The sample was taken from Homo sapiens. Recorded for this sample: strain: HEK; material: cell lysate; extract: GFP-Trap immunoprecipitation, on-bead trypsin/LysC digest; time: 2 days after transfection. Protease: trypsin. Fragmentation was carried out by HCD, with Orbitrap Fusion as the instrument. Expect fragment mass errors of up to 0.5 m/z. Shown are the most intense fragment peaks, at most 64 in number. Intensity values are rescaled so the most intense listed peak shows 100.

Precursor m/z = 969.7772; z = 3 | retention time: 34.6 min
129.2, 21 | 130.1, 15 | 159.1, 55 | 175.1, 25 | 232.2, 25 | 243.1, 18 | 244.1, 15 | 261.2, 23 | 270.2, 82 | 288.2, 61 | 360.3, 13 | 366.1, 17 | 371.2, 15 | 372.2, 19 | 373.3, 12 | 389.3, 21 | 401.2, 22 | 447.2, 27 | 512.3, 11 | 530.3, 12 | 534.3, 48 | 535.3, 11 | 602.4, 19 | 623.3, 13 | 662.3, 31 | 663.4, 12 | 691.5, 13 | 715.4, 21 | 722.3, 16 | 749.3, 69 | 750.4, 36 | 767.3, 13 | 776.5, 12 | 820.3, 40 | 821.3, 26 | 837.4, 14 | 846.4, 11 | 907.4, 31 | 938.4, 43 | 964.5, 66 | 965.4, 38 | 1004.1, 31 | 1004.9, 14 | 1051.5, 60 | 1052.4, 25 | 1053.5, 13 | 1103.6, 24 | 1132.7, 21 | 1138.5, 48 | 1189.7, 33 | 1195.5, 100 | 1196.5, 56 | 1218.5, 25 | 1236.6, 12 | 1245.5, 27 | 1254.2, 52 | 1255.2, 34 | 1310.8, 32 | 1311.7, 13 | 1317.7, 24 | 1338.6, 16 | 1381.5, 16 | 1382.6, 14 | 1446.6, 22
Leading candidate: SSLLENGTVHQGDTSWGSSGSASQSSQGR
Est. probability: 99%
Modified residues: none | Theoretical neutral mass: 2906.3027 Da | Precursor mass error: +2.4 ppm | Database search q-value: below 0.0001 | Protein match: Cdc42 effector protein 3 (CDC42EP3, Q9UKI2) | Species: Homo sapiens | Order taken from the database: S1-L3, G7-V9, H10-S15, G28-R29
Identified fragments: Imm-W 159.1 | b2 or y1 175.1 | y2 232.2 | b3-18 270.2 | b3 288.2 | y3 360.3 | b4 401.2 | y4 447.2 | b5-18 512.3 | b5 530.3 | y5 534.3 | y5 isotope 535.3 | y6 662.3 | y6 isotope 663.4 | y14^2+ 691.5 | y7 749.3 | y7 isotope 750.4 | y16-18^2+ 776.5 | y8 820.3 | y8 isotope 821.3 | y9 907.4 | y10 964.5 | y10 isotope 965.4 | y20^2+ 1004.1 | y11 1051.5 | y11 isotope 1052.4 | y23^2+ 1132.7 | y12 1138.5 | y24^2+ 1189.7 | y13 1195.5 | y13 isotope 1196.5 | y25-17^2+ or y25-18^2+ 1245.5 | y25^2+ 1254.2 | y26^2+ 1310.8 | b13 or b27^2+ 1338.6 | y14 1381.5 | y14 isotope 1382.6